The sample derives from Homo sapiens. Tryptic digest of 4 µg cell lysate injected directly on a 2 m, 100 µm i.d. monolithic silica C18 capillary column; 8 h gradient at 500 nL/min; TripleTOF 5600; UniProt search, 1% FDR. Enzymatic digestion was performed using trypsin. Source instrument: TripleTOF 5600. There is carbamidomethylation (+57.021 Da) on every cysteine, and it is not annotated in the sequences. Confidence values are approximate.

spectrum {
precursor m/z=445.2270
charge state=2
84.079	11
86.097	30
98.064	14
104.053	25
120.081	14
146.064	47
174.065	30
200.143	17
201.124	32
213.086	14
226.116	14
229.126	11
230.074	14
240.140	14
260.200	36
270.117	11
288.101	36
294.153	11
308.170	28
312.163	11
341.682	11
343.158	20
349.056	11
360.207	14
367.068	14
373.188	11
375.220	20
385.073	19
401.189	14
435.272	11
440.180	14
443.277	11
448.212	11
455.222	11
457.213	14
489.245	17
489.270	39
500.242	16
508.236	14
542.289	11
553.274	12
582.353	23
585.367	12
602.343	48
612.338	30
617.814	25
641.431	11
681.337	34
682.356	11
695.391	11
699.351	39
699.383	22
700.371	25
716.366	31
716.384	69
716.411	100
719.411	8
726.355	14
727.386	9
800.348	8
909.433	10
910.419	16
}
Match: [+42.0106]-MNINDLK
Assignment confidence: highly likely
Formula: C37H64N10O13S
Theoretical neutral mass: 888.4375 Da
Precursor mass error: +2.2 ppm
Intensity explained: 31%
Cleavages seen: 5 of 6
Protein's organism: Homo sapiens
Ion assignments:
m/z 86.097: immonium L/I
m/z 104.053: immonium M
m/z 146.064: a1
m/z 260.200: y2
m/z 288.101: b2
m/z 343.158: int(IND)
m/z 373.188: a3
m/z 375.220: y3
m/z 401.189: b3
m/z 489.270: y4
m/z 602.343: y5
m/z 716.384: y6